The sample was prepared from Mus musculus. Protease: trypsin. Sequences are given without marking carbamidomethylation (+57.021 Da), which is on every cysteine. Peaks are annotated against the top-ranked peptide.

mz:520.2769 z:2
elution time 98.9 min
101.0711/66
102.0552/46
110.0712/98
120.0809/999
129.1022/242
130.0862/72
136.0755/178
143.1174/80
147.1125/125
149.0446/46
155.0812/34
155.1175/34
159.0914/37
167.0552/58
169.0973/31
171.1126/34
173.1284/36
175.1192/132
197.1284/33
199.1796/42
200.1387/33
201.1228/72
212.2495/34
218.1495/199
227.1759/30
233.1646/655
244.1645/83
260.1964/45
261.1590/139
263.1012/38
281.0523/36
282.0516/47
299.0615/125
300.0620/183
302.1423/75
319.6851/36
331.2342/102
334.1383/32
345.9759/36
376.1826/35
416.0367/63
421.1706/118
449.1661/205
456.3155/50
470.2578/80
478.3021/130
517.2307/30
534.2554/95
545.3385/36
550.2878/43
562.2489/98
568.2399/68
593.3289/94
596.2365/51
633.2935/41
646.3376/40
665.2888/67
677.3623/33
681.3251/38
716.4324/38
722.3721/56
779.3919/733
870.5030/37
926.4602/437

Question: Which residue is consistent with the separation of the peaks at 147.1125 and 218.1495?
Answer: A residue mass of 71.0371, that of alanine (A), matches the observed gap of 71.0370.

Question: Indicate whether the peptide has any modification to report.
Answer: No, none.

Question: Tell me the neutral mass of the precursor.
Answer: Take the m/z, subtract 1.00728, multiply what remains by 2, and you get 1038.539 Da.

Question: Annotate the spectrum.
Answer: 147.11: y1 +K | 218.15: y2 +A | 331.23: y3 +I | 478.30: y4 +F | 593.33: y5 +D | 722.37: y6 +E | 779.39: y7 +G | 926.46: y8 +F | 261.16: b2 +IF | 562.25: b5 +GED | 129.10: y1-H2O | 130.09: y1-NH3 | 200.14: y2-H2O | 201.12: y2-NH3 | 233.16: a2 | 534.26: a5 | 263.10: internal-DF | 334.14: internal-FGE | 449.17: internal-FGED | 102.06: E immonium | 120.08: F immonium

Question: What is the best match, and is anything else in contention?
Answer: IFGEDFIAK - very strong

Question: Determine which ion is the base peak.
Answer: It is F immonium at m/z 120.0809: the immonium ion of phenylalanine.

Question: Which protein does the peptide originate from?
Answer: Heat shock 70 kDa protein 12B (Hspa12b, Q9CZJ2), residues 367 to 375.

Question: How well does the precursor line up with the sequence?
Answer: The calculated m/z equals 520.2766; accordingly, the error equals +0.6 ppm.